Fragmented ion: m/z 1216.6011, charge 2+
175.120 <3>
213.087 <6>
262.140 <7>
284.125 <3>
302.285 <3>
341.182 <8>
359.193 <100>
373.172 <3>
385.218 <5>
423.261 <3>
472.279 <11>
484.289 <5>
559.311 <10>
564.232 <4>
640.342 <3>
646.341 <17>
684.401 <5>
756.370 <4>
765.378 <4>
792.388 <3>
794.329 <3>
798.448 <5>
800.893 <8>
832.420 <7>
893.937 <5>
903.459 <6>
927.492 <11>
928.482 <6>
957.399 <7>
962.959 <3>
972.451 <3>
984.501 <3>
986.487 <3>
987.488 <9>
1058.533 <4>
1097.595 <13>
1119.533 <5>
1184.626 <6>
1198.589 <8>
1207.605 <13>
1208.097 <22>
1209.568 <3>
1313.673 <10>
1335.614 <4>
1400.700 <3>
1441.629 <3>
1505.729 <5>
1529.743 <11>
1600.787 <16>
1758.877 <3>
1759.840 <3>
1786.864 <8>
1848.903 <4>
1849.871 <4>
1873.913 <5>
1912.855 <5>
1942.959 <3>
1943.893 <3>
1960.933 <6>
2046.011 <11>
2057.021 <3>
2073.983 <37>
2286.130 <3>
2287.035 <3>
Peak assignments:
int PD	213.087
y2	262.140
y3-H2O	341.182
y3	359.193
b3	385.218
y4	472.279
b4	484.289
y5	559.311
y6	646.341
b6	684.401
b14-H2O^2	756.370
b14^2	765.378
b15-NH3^2	792.388
b7	798.448
b15^2	800.893
y7	832.420
b16^2	893.937
y8	903.459
b8	927.492
b18-NH3^2	972.451
b9	984.501
b10	1097.595
y10	1119.533
b11	1184.626
prec-H2O^2	1207.605
prec-NH3^2	1208.097
b12	1313.673
y12	1335.614
b13	1400.700
y14	1505.729
b14	1529.743
b15	1600.787
a16	1758.877
b16	1786.864
b17	1873.913
b18-NH3	1943.893
b18	1960.933
Peptide matches:
1) RVEVSLNEGLSESEAWSSLPDK, 0.99
PTMs: none; Formula: C104H166N28O39; Calculated monoisotopic mass: 2431.1867 Da; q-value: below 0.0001; Protein: Photosystem II CP47 reaction center protein (psbB, D1J718); Position in protein: 288-309; Taxon: Ectocarpus siliculosus; Neutral mass: 2431.188 Da; Stretches of unproven order: R1-E3, S5-L6, D21-K22

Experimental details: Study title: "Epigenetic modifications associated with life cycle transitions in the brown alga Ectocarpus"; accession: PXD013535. The material is from Ectocarpus siliculosus. Sample details: strain: Ec32; material: histones from isolated nuclei; extract: acid-extracted histones, SDS-PAGE gel band, protease digest. The protein sample was treated with trypsin for digestion. Fragmentation by HCD; spectra measured on Q Exactive HF-X.